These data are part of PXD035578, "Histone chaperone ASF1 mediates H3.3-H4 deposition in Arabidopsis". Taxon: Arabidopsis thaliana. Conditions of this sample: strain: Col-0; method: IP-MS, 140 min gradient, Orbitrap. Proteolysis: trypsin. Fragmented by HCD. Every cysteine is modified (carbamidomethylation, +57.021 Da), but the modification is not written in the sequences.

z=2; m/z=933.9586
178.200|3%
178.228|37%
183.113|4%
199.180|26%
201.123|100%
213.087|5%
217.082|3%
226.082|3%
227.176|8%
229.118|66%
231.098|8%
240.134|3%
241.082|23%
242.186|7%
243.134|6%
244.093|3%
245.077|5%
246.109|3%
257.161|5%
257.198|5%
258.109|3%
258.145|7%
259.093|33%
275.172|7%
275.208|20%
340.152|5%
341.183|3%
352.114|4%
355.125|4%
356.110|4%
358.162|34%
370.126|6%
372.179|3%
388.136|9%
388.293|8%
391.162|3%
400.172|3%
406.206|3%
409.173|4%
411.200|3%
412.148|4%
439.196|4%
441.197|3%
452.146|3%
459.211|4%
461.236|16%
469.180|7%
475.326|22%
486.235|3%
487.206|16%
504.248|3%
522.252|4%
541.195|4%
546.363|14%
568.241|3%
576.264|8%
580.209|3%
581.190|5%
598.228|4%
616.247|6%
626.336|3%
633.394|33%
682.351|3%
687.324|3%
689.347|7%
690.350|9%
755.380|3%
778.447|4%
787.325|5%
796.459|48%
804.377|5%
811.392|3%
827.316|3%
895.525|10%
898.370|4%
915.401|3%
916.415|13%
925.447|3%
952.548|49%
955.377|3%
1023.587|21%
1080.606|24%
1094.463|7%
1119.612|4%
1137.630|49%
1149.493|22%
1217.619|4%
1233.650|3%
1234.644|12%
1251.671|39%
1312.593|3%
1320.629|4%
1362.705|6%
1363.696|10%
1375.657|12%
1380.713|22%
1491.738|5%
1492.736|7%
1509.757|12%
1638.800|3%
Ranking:
1) DLEEENGGAGVYSASLKK (confidence 99%)
PTMs: none
Elemental formula: C79H127N21O31
Calculated monoisotopic mass: 1865.9007 Da
Mass error: +1.0 ppm
Bonds covered: 15 of 17
Order taken from the database: D1-L2
Peak labels: a2 = 201.123, internal EN-H2O = 226.082, b2 = 229.118, internal EE-CO = 231.098, internal EE-H2O = 241.082, internal LK = 242.186, internal LE = 243.134, internal EN = 244.093, internal SAS = 246.109, y2-H2O = 257.198, internal EE = 259.093, y2 = 275.208, b3-H2O = 340.152, b3 = 358.162, internal EEE-H2O = 370.126, internal LEE = 372.179, internal EEE = 388.136, y3 = 388.293, internal YSAS = 409.173, a4 = 459.211, y4 = 475.326, b4 = 487.206, y5 = 546.363, b5 = 616.247, y13^2+ = 626.336, y6 = 633.394, y14-NH3^2+ = 682.351, y15^2+ = 755.380, y7-H2O = 778.447, y7 = 796.459, y16-NH3^2+ = 811.392, y8 = 895.525, prec-NH3^2+ = 925.447, y9 = 952.548, y10 = 1023.587, y11 = 1080.606, y12-H2O = 1119.612, y12 = 1137.630, y13-H2O = 1233.650, y13-NH3 = 1234.644, y13 = 1251.671, y14-H2O = 1362.705, y14-NH3 = 1363.696, y14 = 1380.713, y15-H2O = 1491.738, y15-NH3 = 1492.736, y15 = 1509.757, y16 = 1638.800